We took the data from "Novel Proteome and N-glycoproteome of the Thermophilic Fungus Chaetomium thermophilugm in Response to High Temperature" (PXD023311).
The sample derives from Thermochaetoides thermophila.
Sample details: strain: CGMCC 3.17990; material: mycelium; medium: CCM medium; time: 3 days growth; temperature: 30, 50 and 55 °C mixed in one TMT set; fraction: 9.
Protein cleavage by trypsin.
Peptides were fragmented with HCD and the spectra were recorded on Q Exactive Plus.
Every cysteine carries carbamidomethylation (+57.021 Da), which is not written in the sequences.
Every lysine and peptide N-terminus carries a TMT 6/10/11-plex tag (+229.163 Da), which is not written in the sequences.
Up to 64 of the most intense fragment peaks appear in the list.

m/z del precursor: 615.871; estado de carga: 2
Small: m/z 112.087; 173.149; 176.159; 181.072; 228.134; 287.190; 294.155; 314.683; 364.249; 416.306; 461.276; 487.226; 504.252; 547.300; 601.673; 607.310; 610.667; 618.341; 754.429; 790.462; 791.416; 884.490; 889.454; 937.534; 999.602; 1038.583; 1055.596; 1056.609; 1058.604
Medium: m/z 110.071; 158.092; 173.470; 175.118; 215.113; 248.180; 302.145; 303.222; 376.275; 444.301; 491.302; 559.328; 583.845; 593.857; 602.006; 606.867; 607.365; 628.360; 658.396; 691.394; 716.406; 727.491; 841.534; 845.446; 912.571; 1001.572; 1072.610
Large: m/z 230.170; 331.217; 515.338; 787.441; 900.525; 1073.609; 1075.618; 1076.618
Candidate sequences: {"TIAVINASGR": "99%"}
Modified residues: only the fixed ones | Elemental formula: C50[13C]4H96N15[15N]O16 | Cleavages seen: 8 of 9 | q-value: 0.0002 | Protein: NmrA-like domain-containing protein (CTHT_0062230, G0SE31) | Location: 16-25 | Order not fixed by the main ion series: V4-I5
Identified fragments: 112.087 imm. R-NH3 | 158.092 y1-NH3 | 175.118 y1 | 215.113 y2-NH3 | 230.170 cleaved tag | 302.145 y3-NH3 | 303.222 a1 | 331.217 b1 | 416.306 a2 | 444.301 b2 | 487.226 y5-NH3 | 504.252 y5 | 515.338 b3 | 606.867 precursor-H2O^2+ | 607.365 precursor-H2O^2+ 13C | 716.406 y7 | 727.491 b5 | 787.441 y8 | 841.534 b6 | 900.525 y9 | 912.571 b7 | 999.602 b8